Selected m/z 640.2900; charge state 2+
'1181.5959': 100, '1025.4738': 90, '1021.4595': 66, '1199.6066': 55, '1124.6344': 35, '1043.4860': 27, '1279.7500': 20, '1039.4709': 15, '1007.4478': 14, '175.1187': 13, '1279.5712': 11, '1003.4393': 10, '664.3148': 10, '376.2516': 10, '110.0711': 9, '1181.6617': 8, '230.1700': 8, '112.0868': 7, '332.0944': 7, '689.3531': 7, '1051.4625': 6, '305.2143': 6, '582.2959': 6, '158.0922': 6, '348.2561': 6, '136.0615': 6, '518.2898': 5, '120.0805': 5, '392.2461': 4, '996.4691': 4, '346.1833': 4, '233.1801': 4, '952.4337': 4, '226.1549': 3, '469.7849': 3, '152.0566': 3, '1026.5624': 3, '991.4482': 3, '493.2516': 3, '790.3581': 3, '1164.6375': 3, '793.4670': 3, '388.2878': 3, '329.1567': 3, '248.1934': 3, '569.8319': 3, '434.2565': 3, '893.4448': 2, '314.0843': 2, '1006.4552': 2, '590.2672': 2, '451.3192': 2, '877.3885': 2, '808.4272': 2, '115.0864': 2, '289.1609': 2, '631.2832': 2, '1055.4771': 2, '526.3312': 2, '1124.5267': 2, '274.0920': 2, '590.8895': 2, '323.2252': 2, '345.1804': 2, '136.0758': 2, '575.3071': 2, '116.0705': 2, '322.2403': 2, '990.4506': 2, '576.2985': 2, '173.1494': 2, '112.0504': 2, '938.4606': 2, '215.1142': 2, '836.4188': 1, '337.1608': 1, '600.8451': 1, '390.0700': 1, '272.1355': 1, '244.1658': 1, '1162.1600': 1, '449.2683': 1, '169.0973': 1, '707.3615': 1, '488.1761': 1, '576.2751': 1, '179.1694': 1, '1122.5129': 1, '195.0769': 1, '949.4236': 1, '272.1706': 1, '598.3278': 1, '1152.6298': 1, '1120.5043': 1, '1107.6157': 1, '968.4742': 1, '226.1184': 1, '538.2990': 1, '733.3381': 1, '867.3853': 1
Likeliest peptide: [TMTpro]-SGS[Phospho]GNFGGGR
Conf.: strong, 90%
PTMs: a TMTpro tag on the N-terminus and phosphorylation on S3; Molecular formula: C43[13C]7H80N15[15N]2O20P; Calculated mass: 1278.5679 Da; Share of listed intensity explained: 15%; Bond coverage: 7 of 9; Neutral mass: 1278.565 Da; Residues whose order the peaks leave open: G4-N5
Fragment annotation: 112.0868 immonium R-NH3, 120.0805 immonium F, 158.0922 y1-NH3, 175.1187 y1, 215.1142 y2-NH3, 272.1355 y3-NH3, 289.1609 y3, 305.2143 intact tag, 329.1567 y4-NH3, 346.1833 y4, 392.2461 b1, 449.2683 b2, 493.2516 y5, 518.2898 b3-H3PO4, 575.3071 b4-H3PO4, 590.2672 y6-NH3, 631.2832 p-H2O²⁺, 664.3148 y7, 689.3531 b5-H3PO4, 733.3381 y8-H3PO4, 790.3581 y9-H3PO4, 836.4188 b6-H3PO4, 893.4448 b7-H3PO4, 1279.5712 p

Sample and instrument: The analysed material came from Rattus norvegicus. Conditions of this sample: material: hippocampus; time: aged (70 weeks old at start); extract: phosphopeptide enrichment; tmt mix: ethanol gavage and water gavage rats; fraction: 4. Digestion protease: trypsin. These spectra were measured on Q Exactive HF.